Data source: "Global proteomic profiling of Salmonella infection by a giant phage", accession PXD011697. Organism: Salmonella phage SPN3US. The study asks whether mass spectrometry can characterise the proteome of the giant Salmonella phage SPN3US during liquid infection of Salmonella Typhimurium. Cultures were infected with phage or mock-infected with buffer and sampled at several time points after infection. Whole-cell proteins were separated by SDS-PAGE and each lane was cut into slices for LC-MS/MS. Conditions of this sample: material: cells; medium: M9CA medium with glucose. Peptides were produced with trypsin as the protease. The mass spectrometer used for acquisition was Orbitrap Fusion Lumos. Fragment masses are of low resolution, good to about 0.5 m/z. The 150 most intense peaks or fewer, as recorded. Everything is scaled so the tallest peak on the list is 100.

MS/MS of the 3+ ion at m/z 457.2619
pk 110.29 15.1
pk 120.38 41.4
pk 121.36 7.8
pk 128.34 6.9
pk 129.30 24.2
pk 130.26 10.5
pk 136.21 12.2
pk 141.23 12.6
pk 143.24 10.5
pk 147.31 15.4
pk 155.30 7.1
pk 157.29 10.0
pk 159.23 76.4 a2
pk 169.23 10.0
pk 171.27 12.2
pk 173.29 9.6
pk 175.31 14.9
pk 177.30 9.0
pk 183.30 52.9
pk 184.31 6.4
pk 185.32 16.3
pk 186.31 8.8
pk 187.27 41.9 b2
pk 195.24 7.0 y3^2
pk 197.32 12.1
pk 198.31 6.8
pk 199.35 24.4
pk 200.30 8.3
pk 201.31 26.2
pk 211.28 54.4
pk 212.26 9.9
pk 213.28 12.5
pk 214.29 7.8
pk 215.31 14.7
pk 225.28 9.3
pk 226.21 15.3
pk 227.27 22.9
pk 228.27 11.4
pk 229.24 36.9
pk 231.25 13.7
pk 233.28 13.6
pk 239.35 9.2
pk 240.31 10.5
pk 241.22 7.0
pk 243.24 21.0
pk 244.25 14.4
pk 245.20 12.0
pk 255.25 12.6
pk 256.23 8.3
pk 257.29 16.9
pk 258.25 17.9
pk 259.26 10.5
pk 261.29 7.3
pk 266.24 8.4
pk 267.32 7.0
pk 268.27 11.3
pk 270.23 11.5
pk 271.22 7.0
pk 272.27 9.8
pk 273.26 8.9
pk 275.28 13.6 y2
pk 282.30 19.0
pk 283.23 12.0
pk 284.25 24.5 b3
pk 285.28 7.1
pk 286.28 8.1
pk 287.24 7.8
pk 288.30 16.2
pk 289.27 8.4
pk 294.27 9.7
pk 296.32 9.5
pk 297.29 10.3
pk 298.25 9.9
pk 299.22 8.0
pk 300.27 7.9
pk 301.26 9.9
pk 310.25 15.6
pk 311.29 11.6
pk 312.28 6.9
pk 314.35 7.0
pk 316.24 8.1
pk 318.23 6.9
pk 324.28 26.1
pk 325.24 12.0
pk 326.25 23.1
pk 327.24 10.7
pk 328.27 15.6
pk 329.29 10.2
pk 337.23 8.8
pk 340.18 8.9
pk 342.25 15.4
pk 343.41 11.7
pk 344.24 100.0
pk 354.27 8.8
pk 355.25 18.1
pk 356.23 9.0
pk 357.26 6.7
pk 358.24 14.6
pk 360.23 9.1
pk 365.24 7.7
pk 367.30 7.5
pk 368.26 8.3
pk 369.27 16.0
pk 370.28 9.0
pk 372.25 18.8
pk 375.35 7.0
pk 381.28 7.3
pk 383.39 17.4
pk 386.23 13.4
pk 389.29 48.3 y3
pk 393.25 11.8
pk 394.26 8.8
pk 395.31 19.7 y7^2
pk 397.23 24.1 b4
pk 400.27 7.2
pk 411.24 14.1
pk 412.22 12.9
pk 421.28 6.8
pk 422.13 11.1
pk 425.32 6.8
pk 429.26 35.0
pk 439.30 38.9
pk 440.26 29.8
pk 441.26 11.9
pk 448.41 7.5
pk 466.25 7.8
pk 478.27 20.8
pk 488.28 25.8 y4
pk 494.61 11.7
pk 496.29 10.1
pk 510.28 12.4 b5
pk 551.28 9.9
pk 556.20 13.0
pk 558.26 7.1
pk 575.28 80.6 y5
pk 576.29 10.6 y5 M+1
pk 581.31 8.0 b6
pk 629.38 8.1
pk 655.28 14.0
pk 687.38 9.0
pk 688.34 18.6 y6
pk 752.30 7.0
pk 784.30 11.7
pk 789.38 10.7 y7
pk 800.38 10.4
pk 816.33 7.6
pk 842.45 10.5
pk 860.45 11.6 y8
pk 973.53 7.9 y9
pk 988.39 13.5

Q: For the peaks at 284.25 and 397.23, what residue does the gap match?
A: The interval measures 112.98 and matches leucine or isoleucine (L/I), residue mass 113.08.

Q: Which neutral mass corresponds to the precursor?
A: M = (m/z − 1.00728) × 3 = 1368.764 Da.

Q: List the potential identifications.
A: DAPLIATLSVNQK
ID confidence: 99%

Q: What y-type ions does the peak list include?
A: y2, y3, y4, y5, y6, y7, y8 and y9.

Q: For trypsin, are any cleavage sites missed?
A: None present.

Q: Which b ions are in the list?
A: b2, b3, b4, b5 and b6.